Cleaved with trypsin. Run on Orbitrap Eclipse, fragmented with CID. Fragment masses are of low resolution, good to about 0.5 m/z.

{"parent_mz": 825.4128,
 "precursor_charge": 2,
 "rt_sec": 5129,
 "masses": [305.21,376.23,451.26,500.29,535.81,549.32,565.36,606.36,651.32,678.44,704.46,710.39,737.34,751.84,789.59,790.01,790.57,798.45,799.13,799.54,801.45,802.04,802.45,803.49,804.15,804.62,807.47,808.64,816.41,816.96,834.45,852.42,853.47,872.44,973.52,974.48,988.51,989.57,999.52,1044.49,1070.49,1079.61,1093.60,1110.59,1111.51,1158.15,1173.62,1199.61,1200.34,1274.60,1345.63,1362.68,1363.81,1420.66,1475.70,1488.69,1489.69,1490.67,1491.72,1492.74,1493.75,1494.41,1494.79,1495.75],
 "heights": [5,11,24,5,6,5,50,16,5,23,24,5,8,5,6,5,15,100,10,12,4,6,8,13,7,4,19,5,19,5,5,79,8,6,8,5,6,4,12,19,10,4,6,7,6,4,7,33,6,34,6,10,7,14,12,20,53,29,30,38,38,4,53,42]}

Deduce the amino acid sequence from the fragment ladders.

The precursor at m/z 825.4128, charge 2+, has a neutral mass of 1648.811 Da.

y ions: C-terminus first, starting mass water plus a proton (19.018):
y(n) 451.26: +432.24 = tentatively K(+304.21)
y(n) 651.32: +200.06 = a gap, perhaps A + E, or L/I + S, or T + V
y(n) 798.45: +147.13 = F
y(n) 1044.49: +246.04 = a gap, perhaps D + M, or F + V, or M(+15.99) + V
y(n) 1173.62: +129.13 = E
y(n) 1274.60: +100.98 = T
Mass difference, last y ion to MH+: 375.22 = A with the terminal +304.21

b ions in order from the N-terminus, measured from a proton (1.007):
b1 376.23: +375.22 = A with the terminal +304.21
b3 606.36: +230.13 = a gap, perhaps D + D, or E + T, or M + V
b4 737.34: +130.98 = M
b5 852.42: +115.08 = D
b6 999.52: +147.10 = F
b7 1070.49: +70.97 = A
b8 1199.61: +129.12 = E
b9 1362.68: +163.07 = Y
b10 1475.70: +113.02 = L/I
Difference between MH+ less water and the last b ion: 156.11 = R

The peptide that matches is [+304.2071]-ATEMDFAEYLR, with a calculated mass of 1648.809 Da. The mass differences alone cannot distinguish L from I.

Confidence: 99%
Marked peaks:
ion	m/z
b(1)	376.23
y(3)	451.26
b(3)	606.36
y(5)	651.32
b(4)	737.34
y(6)	798.45
precursor-H2O++	816.41
b(5)-H2O	834.45
b(5)	852.42
b(5) 13C	853.47
b(6)	999.52
y(8)	1044.49
b(7)	1070.49
y(9)	1173.62
b(8)	1199.61
y(10)	1274.60
b(9)-NH3	1345.63
b(9)	1362.68
b(9) 13C	1363.81
b(10)	1475.70